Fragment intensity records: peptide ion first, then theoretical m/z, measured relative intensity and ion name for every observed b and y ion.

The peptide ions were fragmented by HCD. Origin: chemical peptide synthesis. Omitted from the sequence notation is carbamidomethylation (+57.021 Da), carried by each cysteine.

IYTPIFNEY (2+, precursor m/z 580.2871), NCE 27
182.081 100 y1
277.155 44 b2
311.124 11 y2
378.202 17 b3
425.167 8 y3
475.255 6 b4
572.235 7 y4
588.339 15 b5
735.408 9 b6
782.372 24 y6
849.451 9 b7
883.420 15 y7
978.493 12 b8

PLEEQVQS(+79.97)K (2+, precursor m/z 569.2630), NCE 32
147.113 8 y1
211.144 100 b2
314.111 11 y2
340.187 41 b3
442.170 4 y3
469.229 19 b4
541.238 8 y4
597.288 25 b5
696.356 18 b6
798.339 10 y6
824.415 5 b7
927.382 31 y7
1040.466 19 y8

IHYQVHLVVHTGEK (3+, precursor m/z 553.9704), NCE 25
147.113 8 y1
251.150 34 b2
333.177 1 y3
389.703 22 b6 2+
414.214 2 b3
434.225 2 y4
441.756 6 y8 2+
446.245 14 b7 2+
495.780 5 b8 2+
510.285 9 y9 2+
559.819 4 y10 2+
571.283 5 y5
613.843 1 b10 2+
623.849 4 y11 2+
641.341 8 b5
670.352 12 y6
705.380 100 y12 2+
757.399 2 b13 2+
769.420 15 y7
773.910 13 y13 2+
778.399 2 b6
882.504 9 y8

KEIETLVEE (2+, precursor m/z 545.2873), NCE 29
148.060 100 y1
258.145 6 b2
277.103 48 y2
357.705 4 b6 2+
371.229 14 b3
376.171 12 y3
407.239 4 b7 2+
489.255 2 y4
500.271 10 b4
601.319 20 b5
714.403 86 b6
813.472 90 b7
942.514 30 b8

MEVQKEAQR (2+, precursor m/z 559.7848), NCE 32
175.119 21 y1
261.090 100 b2
360.159 24 b3
374.215 27 y3
380.209 11 y6 2+
429.743 64 y7 2+
488.217 7 b4
494.265 30 y8 2+
503.257 50 y4
631.352 83 y5
759.411 61 y6
858.479 49 y7
987.522 9 y8

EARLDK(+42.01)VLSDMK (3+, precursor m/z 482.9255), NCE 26
147.113 6 y1
278.153 30 y2
297.152 8 y5 2+
346.686 1 y6 2+
378.206 16 b6 2+
393.180 5 y3
427.740 4 b7 2+
431.739 1 y7 2+
480.212 47 y4
585.312 13 b10 2+
593.296 100 y5
623.845 3 y10 2+
659.363 4 y11 2+
692.365 25 y6
755.405 32 b6
854.473 16 b7

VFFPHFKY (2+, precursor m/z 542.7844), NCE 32
182.081 15 y1
247.144 76 b2
297.655 12 y4 2+
310.176 17 y2
346.182 22 y5 2+
394.213 3 b3
419.716 11 y6 2+
457.245 25 y3
493.250 7 y7 2+
594.303 55 y4
628.324 3 b5
691.356 100 y5
775.393 2 b6
838.425 47 y6
985.493 22 y7

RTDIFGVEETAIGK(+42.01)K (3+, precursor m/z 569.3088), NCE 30
147.113 14 y1
244.166 1 y4 2+
317.171 4 b5 2+
317.218 24 y2
330.208 2 y6 2+
345.682 9 b6 2+
373.183 7 b3
374.240 62 y3
395.216 9 b7 2+
459.738 6 b8 2+
486.267 26 b4
487.324 49 y4
524.259 1 b9 2+
558.361 48 y5
574.783 4 b10 2+
633.336 20 b5
659.409 35 y6
666.843 2 b12 2+
690.357 100 b6
788.451 30 y7
789.425 68 b7
917.494 30 y8
918.468 37 b8
1047.510 17 b9
1073.584 3 y10
1148.558 2 b10
1219.595 8 b11

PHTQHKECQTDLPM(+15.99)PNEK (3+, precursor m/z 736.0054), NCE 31
147.113 5 y1
235.119 100 b2
276.155 5 y2
429.714 5 b7 2+
464.225 5 b4
487.251 65 y4
509.730 5 b8 2+
573.759 14 b9 2+
601.284 5 b5
624.283 14 b10 2+
681.796 27 b11 2+
731.339 57 y6
738.338 32 b12 2+
844.423 16 y7
860.383 19 b14 2+
871.895 8 y14 2+
959.450 16 y8
986.449 35 y16 2+
1060.498 14 y9

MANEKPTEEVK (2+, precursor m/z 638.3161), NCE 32
147.113 32 y1
203.085 21 b2
246.181 37 y2
317.128 23 b3
375.224 7 y3
415.735 2 y7 2+
446.170 21 b4
480.256 2 y8 2+
504.266 4 y4
515.729 5 b9 2+
537.277 35 y9 2+
572.796 33 y10 2+
574.265 7 b5
605.314 4 y5
702.367 100 y6
830.462 26 y7
901.408 5 b8
959.504 12 y8
1030.451 21 b9
1073.547 16 y9
1129.519 7 b10
1144.584 7 y10

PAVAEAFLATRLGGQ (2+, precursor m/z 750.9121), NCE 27
147.076 13 y1
169.097 90 b2
204.098 9 y2
261.119 13 y3
268.166 86 b3
339.203 53 b4
374.203 20 y4
468.245 50 b5
530.305 24 y5
539.282 57 b6
564.314 18 b11 2+
620.856 9 b12 2+
631.352 51 y6
649.367 12 b13 2+
677.878 6 b14 2+
686.351 36 b7
702.389 100 y7
799.435 23 b8
815.473 79 y8
870.472 13 b9
962.542 94 y9
971.520 4 b10
1033.579 75 y10
1127.621 17 b11
1162.621 55 y11
1233.659 66 y12
1240.705 9 b12
1297.726 5 b13
1332.727 28 y13
1354.748 6 b14
1403.764 8 y14

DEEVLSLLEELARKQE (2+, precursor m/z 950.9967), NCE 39
148.060 1 y1
245.077 72 b2
276.119 1 y2
374.119 100 b3
404.214 5 y3
473.188 21 b4
558.306 2 y9 2+
560.315 7 y4
586.272 3 b5
631.352 7 y5
673.304 3 b6
744.436 12 y6
873.479 14 y7
1002.521 19 y8
1115.605 21 y9
1228.690 9 y10
1315.722 18 y11
1428.806 6 y12

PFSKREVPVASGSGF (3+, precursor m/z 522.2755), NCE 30
166.086 100 y1
223.108 52 y2
245.128 9 b2
310.140 4 y3
332.160 2 b3
422.737 9 b7 2+
454.193 2 y5
471.264 7 b8 2+
520.798 16 b9 2+
556.317 23 b10 2+
599.833 12 b11 2+
628.343 20 b12 2+
671.859 18 b13 2+
700.370 26 b14 2+
844.468 9 b7
1040.589 3 b9
1111.626 3 b10

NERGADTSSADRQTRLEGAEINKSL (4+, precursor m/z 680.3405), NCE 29
132.102 8 y1
219.134 28 y2
347.229 8 y3
629.968 12 b17 3+
672.654 8 b19 3+
692.694 8 y19 3+
715.669 80 b20 3+
753.363 64 b21 3+
791.378 100 b22 3+
834.076 68 b23 3+
1104.455 4 b11